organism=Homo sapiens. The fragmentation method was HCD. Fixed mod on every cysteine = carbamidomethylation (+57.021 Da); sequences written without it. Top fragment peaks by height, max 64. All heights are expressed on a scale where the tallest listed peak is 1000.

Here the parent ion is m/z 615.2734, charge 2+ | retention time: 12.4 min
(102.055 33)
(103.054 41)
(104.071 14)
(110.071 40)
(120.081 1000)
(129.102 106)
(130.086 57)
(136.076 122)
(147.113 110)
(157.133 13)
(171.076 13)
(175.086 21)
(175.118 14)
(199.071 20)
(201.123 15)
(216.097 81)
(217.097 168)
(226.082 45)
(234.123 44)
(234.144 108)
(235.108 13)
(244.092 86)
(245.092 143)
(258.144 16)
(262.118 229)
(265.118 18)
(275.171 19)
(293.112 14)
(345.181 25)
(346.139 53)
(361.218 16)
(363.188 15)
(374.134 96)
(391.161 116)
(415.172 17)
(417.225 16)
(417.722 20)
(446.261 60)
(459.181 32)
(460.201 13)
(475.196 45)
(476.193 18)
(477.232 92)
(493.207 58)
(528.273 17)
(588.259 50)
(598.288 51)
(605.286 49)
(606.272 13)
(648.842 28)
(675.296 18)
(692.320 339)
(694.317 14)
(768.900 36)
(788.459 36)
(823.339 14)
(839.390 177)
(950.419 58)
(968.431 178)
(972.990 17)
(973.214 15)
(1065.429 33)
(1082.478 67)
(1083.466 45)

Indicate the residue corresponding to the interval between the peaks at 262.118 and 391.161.
It works out to 129.043, which fits glutamate (E) (residue mass 129.043).

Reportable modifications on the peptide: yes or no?
No, nothing to report.

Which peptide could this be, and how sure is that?
FNEFSQNESK
Confidence: 99%
Other contenders: none close

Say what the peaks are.
y1 at 147.113; y2 at 234.144; y3 at 363.188; y4 at 477.232; y5 at 605.286; y6 at 692.320; y7 at 839.390; y8 at 968.431; y9 at 1082.478; b2 at 262.118; b3 at 391.161; y1-H2O at 129.102; y1-NH3 at 130.086; y3-H2O at 345.181; y4-NH3 at 460.201; y5-NH3 at 588.259; y6-NH3 at 675.296; y8-H2O at 950.419; b2-NH3 at 245.092; b3-NH3 at 374.134; b9-H2O at 1065.429; a2 at 234.123; prec-H2O++ at 606.272; int. SQ at 216.097; int. FS-H2O at 217.097; int. NE-H2O at 226.082; int. FS at 235.108; int. NE at 244.092; int. SQNE at 459.181; immonium E at 102.055; immonium F at 120.081

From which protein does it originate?
Serpin B12 (SERPINB12, Q96P63), residues 60 to 69.